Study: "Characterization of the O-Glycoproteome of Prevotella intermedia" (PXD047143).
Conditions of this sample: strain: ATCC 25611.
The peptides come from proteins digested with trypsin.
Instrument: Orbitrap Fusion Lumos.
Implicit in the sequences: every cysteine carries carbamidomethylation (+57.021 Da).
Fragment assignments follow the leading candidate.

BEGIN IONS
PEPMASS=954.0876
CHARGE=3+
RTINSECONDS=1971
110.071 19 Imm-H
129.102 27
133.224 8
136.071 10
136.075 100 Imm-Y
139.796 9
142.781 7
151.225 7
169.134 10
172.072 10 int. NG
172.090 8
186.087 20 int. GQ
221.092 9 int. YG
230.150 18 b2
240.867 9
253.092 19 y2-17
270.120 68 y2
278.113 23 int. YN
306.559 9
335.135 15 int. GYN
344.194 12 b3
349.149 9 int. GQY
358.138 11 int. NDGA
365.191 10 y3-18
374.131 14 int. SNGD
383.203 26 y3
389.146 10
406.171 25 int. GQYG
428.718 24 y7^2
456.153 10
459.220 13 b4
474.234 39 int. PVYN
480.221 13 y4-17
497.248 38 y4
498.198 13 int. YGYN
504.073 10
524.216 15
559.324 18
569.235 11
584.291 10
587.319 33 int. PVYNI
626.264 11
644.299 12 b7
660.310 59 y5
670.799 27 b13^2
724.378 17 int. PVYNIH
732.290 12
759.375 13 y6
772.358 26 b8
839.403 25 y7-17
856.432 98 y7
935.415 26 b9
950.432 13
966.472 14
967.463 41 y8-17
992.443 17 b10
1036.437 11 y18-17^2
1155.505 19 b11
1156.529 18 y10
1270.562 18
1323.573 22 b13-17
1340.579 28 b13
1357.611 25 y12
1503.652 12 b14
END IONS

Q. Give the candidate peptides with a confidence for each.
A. TKNDGAGQYGYNAYSNGDQPVYNIHN, 99%

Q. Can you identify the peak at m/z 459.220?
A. Identity of m/z 459.220: b4 - the first 4 residues (TKND), charge 1+.

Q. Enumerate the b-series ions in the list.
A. b2, b3, b4, b7, b8, b9, b10, b11, b13 and b14.

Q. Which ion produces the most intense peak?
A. m/z 136.075 is labelled Imm-Y, which refers to the immonium ion of tyrosine.

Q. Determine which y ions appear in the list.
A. y2, y3, y4, y5, y6, y7, y10 and y12.